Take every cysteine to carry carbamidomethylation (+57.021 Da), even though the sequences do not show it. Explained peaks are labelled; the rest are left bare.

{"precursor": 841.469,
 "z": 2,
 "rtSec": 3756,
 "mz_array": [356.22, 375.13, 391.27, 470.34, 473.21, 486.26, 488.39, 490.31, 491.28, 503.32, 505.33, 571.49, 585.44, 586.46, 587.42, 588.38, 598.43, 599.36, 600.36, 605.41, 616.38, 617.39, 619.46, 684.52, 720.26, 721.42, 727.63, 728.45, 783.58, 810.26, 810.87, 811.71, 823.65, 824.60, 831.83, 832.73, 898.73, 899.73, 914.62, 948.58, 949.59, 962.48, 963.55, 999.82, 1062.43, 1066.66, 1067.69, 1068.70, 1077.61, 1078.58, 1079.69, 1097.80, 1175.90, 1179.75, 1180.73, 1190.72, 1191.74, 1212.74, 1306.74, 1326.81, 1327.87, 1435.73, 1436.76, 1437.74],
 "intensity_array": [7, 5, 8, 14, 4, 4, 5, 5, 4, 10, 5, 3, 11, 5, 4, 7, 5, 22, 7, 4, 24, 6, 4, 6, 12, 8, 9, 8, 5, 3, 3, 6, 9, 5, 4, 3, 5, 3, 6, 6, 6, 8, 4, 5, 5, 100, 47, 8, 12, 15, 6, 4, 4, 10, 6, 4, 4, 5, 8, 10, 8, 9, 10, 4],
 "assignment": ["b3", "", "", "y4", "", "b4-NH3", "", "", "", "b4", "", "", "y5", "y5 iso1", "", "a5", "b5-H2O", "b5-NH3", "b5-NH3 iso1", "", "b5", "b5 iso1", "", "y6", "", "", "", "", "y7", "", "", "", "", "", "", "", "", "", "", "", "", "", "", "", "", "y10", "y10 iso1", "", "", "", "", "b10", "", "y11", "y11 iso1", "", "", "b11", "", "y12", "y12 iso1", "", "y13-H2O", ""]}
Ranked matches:
1. NLQFLPADVVDPVVR [confident, 99%]
Theoretical neutral mass: 1680.9199 Da
Intensity explained: 58%
Bonds covered: 7 of 14
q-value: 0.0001
Order not fixed by the main ion series: N1-Q3, P6-D8, P12-R15

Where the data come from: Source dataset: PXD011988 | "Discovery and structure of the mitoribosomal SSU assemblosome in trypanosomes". Species sampled: Trypanosoma brucei brucei TREU927. Conditions of this sample: strain: TREU927; material: affinity-purified mitoribosomal small subunit assembly intermediate. Digestion protease: trypsin. Recorded on LTQ Orbitrap Elite. Fragments were measured at unit resolution, so match them within 0.5 m/z.